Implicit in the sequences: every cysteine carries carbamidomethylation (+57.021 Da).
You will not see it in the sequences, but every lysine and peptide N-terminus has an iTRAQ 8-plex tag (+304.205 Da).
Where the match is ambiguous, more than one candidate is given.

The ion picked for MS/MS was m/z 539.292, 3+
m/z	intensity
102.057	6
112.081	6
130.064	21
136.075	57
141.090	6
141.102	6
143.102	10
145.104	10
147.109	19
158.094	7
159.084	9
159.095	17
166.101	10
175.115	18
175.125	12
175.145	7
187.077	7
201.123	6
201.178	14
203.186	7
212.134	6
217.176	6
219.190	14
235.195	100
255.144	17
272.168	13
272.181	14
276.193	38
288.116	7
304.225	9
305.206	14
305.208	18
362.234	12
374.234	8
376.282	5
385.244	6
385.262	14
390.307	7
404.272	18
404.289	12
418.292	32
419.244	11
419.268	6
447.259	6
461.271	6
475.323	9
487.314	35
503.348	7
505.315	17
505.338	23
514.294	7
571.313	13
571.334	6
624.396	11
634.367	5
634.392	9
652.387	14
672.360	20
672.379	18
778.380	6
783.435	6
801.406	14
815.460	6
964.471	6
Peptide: LSFYETGEIPR
Assignment confidence: high
Alternative assignments: nothing close
Modifications: only the fixed ones
Elemental formula: C67[13C]7H114N17[15N]O22
Monoisotopic mass: 1614.8560 Da
Bonds covered: 10 of 10
Taxon: Felis catus
Measured neutral mass: 1614.854 Da
Fragment annotation: y1 at 175.115; y2 at 272.168; y3 at 385.262; y4 at 514.294; y5 at 571.313; y6 at 672.360; y7 at 801.406; y8 at 964.471; b1 at 418.292; b2 at 505.338; b3 at 652.387; b4 at 815.460; y1-NH3 at 158.094; y2-NH3 at 255.144; b2-H2O at 487.314; b3-H2O at 634.392; a1 at 390.307; a3 at 624.396; internal ETG at 288.116; Imm-Y at 136.075; whole tag at 305.208

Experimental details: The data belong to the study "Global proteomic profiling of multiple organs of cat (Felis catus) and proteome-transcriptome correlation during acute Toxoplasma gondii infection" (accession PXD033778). This sample is of Felis catus origin. Recorded for this sample: time: 7 days post-infection. The protein sample was treated with trypsin for digestion. Acquisition instrument: TripleTOF 5600.